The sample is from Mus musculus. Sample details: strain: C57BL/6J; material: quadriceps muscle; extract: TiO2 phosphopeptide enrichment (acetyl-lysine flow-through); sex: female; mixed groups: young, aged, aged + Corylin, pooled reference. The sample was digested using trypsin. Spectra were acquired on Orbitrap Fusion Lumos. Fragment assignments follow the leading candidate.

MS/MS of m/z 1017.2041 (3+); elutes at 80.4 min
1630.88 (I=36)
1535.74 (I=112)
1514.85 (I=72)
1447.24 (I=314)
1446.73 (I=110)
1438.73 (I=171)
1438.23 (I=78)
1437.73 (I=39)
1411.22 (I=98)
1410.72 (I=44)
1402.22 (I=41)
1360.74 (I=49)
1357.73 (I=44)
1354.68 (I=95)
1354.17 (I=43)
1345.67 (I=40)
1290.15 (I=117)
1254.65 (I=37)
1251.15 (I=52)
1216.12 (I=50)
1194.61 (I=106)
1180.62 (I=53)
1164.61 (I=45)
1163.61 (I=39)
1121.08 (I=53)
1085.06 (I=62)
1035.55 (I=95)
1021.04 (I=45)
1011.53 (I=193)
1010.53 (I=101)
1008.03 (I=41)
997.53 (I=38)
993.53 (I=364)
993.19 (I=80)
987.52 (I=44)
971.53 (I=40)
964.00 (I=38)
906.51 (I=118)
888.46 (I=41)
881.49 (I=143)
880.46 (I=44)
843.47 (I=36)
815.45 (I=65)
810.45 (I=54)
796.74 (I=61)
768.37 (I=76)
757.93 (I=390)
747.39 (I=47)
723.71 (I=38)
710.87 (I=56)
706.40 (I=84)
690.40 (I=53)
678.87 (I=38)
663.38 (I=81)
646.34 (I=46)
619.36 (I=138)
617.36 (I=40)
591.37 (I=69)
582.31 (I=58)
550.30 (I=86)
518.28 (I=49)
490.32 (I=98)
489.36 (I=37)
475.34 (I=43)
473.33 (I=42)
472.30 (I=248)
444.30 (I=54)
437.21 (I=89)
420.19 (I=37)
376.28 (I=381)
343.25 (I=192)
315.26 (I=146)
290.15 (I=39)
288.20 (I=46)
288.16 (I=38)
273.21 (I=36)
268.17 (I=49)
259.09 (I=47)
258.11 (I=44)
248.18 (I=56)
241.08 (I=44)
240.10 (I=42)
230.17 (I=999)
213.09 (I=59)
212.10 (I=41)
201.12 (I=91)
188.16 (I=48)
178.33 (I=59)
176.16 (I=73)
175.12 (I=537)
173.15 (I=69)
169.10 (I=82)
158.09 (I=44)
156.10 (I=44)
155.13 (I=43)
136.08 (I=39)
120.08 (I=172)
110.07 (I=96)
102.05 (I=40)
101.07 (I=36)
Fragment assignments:
- 101.07: immonium Q
- 102.05: immonium E
- 120.08: immonium F
- 158.09: y1-NH3
- 175.12: y1
- 230.17: tag ion
- 240.10: int. EQ-H2O
- 258.11: int. EQ
- 288.16: int. SK[Lactyl]
- 290.15: y2
- 315.26: a1
- 343.25: b1
- 420.19: y3-NH3
- 437.21: y3
- 444.30: a2
- 472.30: b2
- 518.28: b6^2+
- 550.30: y4
- 582.31: b7^2+
- 591.37: a3
- 619.36: b3
- 646.34: b8^2+
- 663.38: y5
- 706.40: b4
- 710.87: b9^2+
- 757.93: y10^2+
- 768.37: b10^2+
- 810.45: y6
- 815.45: y11^2+
- 881.49: y7
- 906.51: b5
- 1008.03: y14^2+
- 1010.53: y8
- 1011.53: prec-NH3^3+
- 1035.55: b6
- 1085.06: b13^2+
- 1163.61: b7
- 1164.61: b7 iso1
- 1216.12: y17^2+
- 1345.67: y19-NH3^2+
- 1354.17: y19^2+
- 1354.68: y19^2+ iso1
- 1438.23: b19^2+
- 1438.73: b19^2+ iso1
- 1514.85: y10
- 1535.74: b10
Plausible peptides:
  [TMT6plex]-IEFSK[Lactyl]EQQEDFK[TMT6plex]EAFLLFDR, 0.70
  another sequence or form, 0.30
Measured neutral mass: 3048.590 Da